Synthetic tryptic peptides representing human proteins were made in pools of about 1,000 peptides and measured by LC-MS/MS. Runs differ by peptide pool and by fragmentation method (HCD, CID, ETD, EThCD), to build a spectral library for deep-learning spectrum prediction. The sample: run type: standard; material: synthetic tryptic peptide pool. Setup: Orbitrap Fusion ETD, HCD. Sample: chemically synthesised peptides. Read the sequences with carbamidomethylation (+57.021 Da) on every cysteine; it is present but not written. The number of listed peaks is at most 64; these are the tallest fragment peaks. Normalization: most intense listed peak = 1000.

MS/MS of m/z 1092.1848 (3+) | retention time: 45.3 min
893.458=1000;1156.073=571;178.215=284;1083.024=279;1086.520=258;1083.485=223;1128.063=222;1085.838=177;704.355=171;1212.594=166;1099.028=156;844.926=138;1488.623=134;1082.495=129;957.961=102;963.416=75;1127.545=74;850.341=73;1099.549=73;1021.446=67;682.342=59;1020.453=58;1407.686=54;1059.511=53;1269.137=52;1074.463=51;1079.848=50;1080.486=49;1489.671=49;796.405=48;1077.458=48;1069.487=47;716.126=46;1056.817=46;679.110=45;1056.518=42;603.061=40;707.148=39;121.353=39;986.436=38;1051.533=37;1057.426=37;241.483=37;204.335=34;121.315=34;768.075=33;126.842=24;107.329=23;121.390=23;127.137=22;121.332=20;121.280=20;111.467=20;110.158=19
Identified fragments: y12 (1407.686); y12^2 (704.355); y14^2 (796.405); y15^2 (844.926); y16^2 (893.458); y17^2 (957.961); y20^2 (1099.028); y21^2 (1127.545); y22^2 (1156.073); y23^2 (1212.594); y24^2 (1269.137); b7 (850.341); b8 (963.416); b9 (1020.453); b10 (1077.458); b14 (1488.623); precursor-H2O^3 (1085.838); b9+i (1021.446); y21^2+i (1128.063)
Candidate: ETTEEM(ox)LLGGPGQEPPPSPSLDDYVRSISR via the M+1 peak
Est. probability: 90%
Modifications: oxidation on M6
Share of listed intensity explained: 59%
Bonds covered: 10 of 29
Observed mass: 3273.533 Da (M+1 peak)
Order taken from the database: E1-M6, P11-Q13, P17-S18, P19-R30